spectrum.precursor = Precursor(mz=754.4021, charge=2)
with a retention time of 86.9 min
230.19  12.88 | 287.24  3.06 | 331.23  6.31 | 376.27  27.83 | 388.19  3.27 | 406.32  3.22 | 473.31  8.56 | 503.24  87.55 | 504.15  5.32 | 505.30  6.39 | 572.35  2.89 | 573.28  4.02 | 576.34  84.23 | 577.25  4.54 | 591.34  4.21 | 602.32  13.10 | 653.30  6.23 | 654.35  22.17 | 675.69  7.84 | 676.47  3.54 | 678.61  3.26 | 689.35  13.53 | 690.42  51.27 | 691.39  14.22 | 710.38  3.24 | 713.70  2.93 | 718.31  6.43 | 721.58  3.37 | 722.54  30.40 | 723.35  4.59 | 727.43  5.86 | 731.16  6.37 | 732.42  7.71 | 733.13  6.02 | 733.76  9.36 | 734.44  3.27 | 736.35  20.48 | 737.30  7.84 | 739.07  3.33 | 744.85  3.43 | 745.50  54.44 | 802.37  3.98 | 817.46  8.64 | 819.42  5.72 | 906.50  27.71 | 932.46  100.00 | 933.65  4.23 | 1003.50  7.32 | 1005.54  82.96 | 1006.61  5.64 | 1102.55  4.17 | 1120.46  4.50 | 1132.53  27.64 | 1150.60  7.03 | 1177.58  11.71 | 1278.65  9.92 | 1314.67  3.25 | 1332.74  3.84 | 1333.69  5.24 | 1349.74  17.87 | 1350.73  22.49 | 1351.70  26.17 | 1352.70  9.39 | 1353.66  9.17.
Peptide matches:
#1 (tmt)-TGDVSQDAEK(tmt) (0.99)
Modified residues: a TMT 6/10/11-plex tag on the N-terminus and a TMT 6/10/11-plex tag on K10
Precursor mass error: -2.3 ppm
Matched intensity: 62%
Bonds covered: 9 of 9
Annotated peaks:
376.27	y1 +K(tmt)
505.30	y2 +E
576.34	y3 +A
691.39	y4 +D
819.42	y5 +Q
906.50	y6 +S
1005.54	y7 +V
1177.58	y9 +GD
331.23	b1 +(tmt)-T
388.19	b2 +G
503.24	b3 +D
602.32	b4 +V
689.35	b5 +S
817.46	b6 +Q
932.46	b7 +D
1003.50	b8 +A
1132.53	b9 +E
802.37	y5-NH3
1102.55	y8-H2O
745.50	p-H2O^2
504.15	b3 M+1
577.25	y3 M+1
933.65	b7 M+1
1006.61	y7 M+1

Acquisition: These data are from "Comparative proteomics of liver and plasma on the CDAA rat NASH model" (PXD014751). Organism: Rattus norvegicus. Sample details: strain: Han Wistar (RjHan:WI); time: 12 weeks on diet; diet: CDAA and CSAA animals mixed in one TMT plex. Enzyme used for proteolysis: trypsin. Mass spectrometer Orbitrap Fusion Lumos, fragmentation CID. The fragment scans are low resolution (about ±0.5 m/z).